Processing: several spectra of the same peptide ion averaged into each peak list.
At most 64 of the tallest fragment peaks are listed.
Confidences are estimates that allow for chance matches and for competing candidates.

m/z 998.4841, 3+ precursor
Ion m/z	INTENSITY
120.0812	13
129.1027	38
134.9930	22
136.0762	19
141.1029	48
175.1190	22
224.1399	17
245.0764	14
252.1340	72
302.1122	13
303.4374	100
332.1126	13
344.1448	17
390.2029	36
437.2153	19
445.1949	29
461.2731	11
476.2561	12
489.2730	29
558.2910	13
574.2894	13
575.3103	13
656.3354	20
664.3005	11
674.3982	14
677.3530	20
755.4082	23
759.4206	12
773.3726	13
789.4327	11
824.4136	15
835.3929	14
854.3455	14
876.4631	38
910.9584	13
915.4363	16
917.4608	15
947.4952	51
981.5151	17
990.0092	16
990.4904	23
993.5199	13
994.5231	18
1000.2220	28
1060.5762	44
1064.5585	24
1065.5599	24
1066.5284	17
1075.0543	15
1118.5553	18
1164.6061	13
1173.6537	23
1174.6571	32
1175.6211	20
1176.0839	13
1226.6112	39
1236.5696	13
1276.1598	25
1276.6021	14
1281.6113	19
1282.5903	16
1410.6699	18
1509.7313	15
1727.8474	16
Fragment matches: y1 at 175.1190 | y4 at 476.2561 | y6 at 674.3982 | y7 at 789.4327 | y8 at 876.4631 | y9 at 947.4952 | y10 at 1060.5762 | y11 at 1173.6537 | b6 at 656.3354 | b7 at 755.4082 | b8 at 915.4363 | b15++ at 854.3455 | internal DDI at 344.1448 | y11 isotope at 1174.6571
Sequence: VERAEAVC[+57.0215]SQEAM[+15.9949]DDIILASDVVMVAR (90%)
Molecular formula: C123H209N35O45S3 | Calculated monoisotopic mass: 2992.4304 Da | Share of listed intensity explained: 24%

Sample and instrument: Taxon: Escherichia coli. Fragmentation technique: HCD.